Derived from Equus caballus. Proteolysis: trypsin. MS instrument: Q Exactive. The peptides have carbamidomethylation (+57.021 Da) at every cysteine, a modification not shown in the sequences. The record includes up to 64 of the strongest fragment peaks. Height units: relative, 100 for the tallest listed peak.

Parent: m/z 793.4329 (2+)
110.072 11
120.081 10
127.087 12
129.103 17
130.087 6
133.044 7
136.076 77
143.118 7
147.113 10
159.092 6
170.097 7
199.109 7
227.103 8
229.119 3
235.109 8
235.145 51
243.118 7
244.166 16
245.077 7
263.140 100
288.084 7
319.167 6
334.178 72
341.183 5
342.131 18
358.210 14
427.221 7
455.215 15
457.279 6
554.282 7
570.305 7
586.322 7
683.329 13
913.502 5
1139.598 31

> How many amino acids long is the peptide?
A total of 14 residues.

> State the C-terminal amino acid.
K = lysine.

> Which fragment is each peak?
147.113 (y1 +K), 244.166 (y2 +P), 358.210 (y3 +N), 457.279 (y4 +V), 586.322 (y5 +E), 913.502 (y8 +DLV), 1139.598 (y10 +PE), 570.305 (y10^2+), 263.140 (b2 +VY), 334.178 (b3 +A), 129.103 (y1-18), 130.087 (y1-17), 341.183 (y3-17), 235.145 (a2), 199.109 (internal PE-28), 227.103 (internal PE), 229.119 (internal DL), 235.109 (internal YA), 245.077 (internal ED), 342.131 (internal PED), 455.215 (internal LPED), 554.282 (internal PEDLV), 683.329 (internal PEDLVE), 136.076 (Imm-Y)

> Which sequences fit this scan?
VYALPEDLVEVNPK
Confidence: 99%

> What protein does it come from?
Lymphocyte cytosolic protein 1 (LCP1, A0A5F5Q0H5), residues 606 to 619.

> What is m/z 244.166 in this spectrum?
You are looking at y2 at m/z 244.166, which corresponds to the last 2 residues (PK), charge 1+.

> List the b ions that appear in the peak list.
b2 and b3.

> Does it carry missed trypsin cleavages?
None.